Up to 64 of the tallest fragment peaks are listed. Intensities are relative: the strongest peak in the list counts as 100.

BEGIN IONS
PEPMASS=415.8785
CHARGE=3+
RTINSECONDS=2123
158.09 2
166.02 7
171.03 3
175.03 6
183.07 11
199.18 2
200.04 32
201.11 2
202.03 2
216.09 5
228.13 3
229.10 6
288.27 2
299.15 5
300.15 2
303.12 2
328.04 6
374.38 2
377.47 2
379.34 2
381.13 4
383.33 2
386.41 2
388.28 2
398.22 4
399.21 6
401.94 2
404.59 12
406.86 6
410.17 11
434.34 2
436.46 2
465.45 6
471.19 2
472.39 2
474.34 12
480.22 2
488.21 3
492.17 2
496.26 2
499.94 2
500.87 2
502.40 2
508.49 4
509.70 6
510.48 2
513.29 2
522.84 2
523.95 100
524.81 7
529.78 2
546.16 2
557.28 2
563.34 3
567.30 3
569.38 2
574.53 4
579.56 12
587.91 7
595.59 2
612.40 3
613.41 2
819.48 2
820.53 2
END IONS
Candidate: AQVQFAHMWK (almost certain)
Molecular formula: C58H84N16O13S
Precursor error: +1.0 ppm
Backbone bonds with an ion: 4 of 9
Observed mass: 1244.614 Da
Order not shown by the fragments: F5-K10
Peak annotations:
183.07	b2-NH3
200.04	b2
299.15	b3
474.34	y7 2+
523.95	y8 2+
579.56	y9-NH3 2+
587.91	y9 2+
819.48	y6

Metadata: The sample comes from Cutibacterium granulosum DSM 20700. The peptides result from digestion with trypsin. Acquired on Orbitrap Fusion Lumos with CID. MS2 resolution: low (0.5 m/z tolerance).